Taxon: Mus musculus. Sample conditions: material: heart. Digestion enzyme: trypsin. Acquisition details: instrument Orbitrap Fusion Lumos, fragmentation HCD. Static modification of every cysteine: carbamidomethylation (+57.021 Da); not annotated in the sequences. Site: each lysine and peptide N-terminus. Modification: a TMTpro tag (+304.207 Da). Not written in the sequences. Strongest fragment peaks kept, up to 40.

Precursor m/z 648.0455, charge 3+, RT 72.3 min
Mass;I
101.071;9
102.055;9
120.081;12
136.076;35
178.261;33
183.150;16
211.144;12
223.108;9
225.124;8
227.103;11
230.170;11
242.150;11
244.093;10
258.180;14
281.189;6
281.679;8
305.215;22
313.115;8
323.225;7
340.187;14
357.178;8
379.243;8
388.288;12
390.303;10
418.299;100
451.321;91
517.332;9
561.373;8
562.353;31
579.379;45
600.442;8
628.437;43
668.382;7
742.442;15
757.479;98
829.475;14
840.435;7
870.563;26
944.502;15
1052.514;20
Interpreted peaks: y1 +K at 451.321; y2 +Q at 579.379; y3 +Y at 742.442; y4 +S at 829.475; y5 +D at 944.502; b1 +L at 418.299; b3 +PI at 628.437; b4 +E at 757.479; b5 +L at 870.563; y2-NH3 at 562.353; y2-NH3²⁺ at 281.679; a1 at 390.303; a3 at 600.442; internal-PI-CO at 183.150; internal-PI at 211.144; internal-LQ at 242.150; internal-QD at 244.093; internal-PIE at 340.187; internal-LQD at 357.178; imm(Q) at 101.071; imm(E) at 102.055; imm(Y) at 136.076; whole tag at 305.215
Matches:
1. LPIELQDSYQK | almost certain, 99%
Mods: only the fixed ones
Elemental formula: C76[13C]14H146N16[15N]4O26
Share of listed intensity explained: 77%
Bond coverage: 9 of 10
Neutral mass: 1941.115 Da
Residues whose order the peaks leave open: P2-I3